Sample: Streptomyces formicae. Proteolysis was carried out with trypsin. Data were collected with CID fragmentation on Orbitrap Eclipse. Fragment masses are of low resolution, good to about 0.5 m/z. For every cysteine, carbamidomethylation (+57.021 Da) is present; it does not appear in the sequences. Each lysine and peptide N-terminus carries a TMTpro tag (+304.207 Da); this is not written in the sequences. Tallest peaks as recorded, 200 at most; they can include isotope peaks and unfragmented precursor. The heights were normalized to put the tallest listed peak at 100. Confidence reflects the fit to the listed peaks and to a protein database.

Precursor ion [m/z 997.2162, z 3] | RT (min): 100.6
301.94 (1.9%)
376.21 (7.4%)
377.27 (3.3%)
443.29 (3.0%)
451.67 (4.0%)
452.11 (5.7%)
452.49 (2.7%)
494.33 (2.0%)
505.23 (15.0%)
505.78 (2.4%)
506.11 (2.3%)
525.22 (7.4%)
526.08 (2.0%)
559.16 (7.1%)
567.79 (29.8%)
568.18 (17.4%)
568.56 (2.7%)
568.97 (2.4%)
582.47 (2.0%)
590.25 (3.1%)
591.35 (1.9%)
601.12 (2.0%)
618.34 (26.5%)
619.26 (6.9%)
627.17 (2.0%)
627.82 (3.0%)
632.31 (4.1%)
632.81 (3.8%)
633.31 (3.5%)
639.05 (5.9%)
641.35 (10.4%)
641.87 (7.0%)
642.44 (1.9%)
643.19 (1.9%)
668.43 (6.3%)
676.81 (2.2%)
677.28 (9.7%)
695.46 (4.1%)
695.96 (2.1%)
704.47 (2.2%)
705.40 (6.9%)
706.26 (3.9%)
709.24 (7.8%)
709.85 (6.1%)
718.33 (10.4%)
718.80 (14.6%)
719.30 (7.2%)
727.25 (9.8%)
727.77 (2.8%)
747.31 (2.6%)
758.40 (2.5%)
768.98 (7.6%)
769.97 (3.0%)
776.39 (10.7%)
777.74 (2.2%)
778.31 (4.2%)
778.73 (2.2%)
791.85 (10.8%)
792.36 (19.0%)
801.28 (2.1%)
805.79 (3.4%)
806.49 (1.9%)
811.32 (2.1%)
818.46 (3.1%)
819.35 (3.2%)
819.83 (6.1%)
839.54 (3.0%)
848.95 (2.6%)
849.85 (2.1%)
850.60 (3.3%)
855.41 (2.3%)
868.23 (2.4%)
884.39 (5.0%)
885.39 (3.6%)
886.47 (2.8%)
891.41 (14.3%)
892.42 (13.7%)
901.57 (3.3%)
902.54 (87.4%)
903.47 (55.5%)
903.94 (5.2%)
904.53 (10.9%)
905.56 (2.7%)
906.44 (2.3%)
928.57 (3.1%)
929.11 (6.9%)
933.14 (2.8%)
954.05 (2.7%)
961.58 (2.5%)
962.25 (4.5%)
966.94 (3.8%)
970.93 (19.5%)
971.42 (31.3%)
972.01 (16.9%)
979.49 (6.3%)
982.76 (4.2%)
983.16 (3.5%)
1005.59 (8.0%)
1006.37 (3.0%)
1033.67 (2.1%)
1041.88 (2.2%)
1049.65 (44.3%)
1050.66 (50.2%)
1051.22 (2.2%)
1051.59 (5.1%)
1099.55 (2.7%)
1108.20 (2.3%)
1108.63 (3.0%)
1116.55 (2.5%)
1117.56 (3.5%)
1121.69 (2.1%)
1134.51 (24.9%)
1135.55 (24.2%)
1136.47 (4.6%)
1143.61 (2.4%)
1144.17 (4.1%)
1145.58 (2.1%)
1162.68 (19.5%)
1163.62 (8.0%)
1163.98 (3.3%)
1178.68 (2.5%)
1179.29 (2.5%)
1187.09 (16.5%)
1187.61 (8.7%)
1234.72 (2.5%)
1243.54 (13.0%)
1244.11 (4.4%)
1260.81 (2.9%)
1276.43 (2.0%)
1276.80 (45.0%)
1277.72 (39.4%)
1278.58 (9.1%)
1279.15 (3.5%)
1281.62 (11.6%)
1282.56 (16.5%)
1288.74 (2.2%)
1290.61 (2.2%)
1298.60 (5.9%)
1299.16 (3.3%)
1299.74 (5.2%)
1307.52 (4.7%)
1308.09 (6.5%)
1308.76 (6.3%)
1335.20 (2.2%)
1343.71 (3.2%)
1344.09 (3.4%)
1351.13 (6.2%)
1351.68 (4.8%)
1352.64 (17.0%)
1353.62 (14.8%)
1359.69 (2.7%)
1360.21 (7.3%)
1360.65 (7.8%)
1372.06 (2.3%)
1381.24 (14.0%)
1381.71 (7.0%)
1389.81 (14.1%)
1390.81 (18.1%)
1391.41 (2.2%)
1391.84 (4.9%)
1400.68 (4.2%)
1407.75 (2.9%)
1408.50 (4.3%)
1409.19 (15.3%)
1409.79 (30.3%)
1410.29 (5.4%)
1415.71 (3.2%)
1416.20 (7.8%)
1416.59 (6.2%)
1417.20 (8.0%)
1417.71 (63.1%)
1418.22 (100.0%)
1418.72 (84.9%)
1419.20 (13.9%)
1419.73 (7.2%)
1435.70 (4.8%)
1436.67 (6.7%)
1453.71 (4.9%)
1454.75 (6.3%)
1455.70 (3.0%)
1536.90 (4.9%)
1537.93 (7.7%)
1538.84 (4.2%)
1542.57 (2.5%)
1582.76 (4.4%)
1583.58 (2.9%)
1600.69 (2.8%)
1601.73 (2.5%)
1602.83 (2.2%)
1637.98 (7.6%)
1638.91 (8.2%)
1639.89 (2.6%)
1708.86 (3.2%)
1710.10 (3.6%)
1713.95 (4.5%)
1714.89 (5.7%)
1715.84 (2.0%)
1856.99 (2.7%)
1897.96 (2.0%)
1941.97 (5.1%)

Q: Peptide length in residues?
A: The peptide is 21 residues long.

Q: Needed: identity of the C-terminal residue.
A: Arginine, symbol R.

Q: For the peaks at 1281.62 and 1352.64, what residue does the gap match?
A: The residue mass of alanine (A) is 71.04, which matches the gap of 71.02.

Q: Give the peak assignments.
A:
y3 +KPR: 704.47
y5 +PT: 902.54
y6 +F: 1049.65
y7 +L: 1162.68
y8 +N: 1276.80
y9 +I: 1389.81
y10 +F: 1536.90
y10²⁺: 768.98
y11 +T: 1637.98
y18²⁺: 1187.09
y19²⁺ +I: 1243.54
b1 +A: 376.21
b2 +E: 505.23
b3 +I: 618.34
b4 +S: 705.40
b5 +A: 776.39
b6 +D: 891.41
b7 +N: 1005.59
b8 +E: 1134.51
b8²⁺: 567.79
b9 +F: 1281.62
b9²⁺: 641.35
b10 +A: 1352.64
b10²⁺: 677.28
b11 +T: 1453.71
b11²⁺: 727.25
b12 +F: 1600.69
b15²⁺ +INL: 971.42
b5-H2O: 758.40
b8-H2O: 1116.55
b11-H2O²⁺: 718.33
b12-H2O²⁺ or b12-NH3²⁺: 792.36
b3 iso1: 619.26
b4 iso1: 706.26
y5 iso1: 903.47
y7 iso1: 1163.62
y8 iso1: 1277.72
b10 iso1: 1353.62
b12 iso1: 1601.73
y11 iso1: 1638.91

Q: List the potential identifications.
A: AEISADNEFATFINLFPTKPR
Assignment confidence: firm
Alternatives: -

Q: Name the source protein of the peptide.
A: Antibiotic biosynthesis monooxygenase domain protein (KY5_6673, A0A291QJ06), residues 2 to 22.